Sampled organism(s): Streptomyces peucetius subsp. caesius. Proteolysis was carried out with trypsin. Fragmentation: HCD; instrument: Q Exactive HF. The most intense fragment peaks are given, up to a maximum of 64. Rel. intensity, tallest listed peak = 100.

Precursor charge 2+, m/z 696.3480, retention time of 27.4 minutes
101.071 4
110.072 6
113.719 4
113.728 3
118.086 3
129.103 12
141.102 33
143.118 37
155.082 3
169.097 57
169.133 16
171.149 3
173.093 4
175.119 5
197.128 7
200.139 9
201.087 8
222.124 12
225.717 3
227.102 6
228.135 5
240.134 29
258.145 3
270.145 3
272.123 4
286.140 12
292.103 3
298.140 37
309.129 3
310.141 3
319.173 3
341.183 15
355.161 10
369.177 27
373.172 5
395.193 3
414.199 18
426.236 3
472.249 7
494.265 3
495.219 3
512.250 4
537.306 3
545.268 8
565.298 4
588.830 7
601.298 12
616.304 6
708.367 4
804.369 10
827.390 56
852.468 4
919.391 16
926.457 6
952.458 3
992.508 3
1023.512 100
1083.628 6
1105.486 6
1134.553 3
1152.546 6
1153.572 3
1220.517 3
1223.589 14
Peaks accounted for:
a2: 141.102
b2: 169.097
int. PV-CO: 169.133
int. PV: 197.128
y2-H2O: 201.087
b3-H2O: 222.124
int. EP: 227.102
b3: 240.134
y3-H2O: 298.140
a4: 341.183
b4: 369.177
int. PAEP: 395.193
y7^2: 414.199
y4: 472.249
int. PAEPV: 494.265
int. PEER: 512.250
a6: 537.306
b6: 565.298
y5: 601.298
int. PVPEER: 708.367
y7: 827.390
y8: 926.457
y9: 1023.512
y10-H2O: 1134.553
y10: 1152.546
y11: 1223.589
Call: APAEPVPEERPEA (almost certain)
Modified residues: none
Mass error: +6.2 ppm
Share of listed intensity explained: 68%
Bonds covered: 7 of 12
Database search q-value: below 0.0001
Protein match: ATP-dependent zinc metalloprotease FtsH (ftsH, A0ABY6I9C2)
Position in protein: 665-677
Neutral mass: 1390.681 Da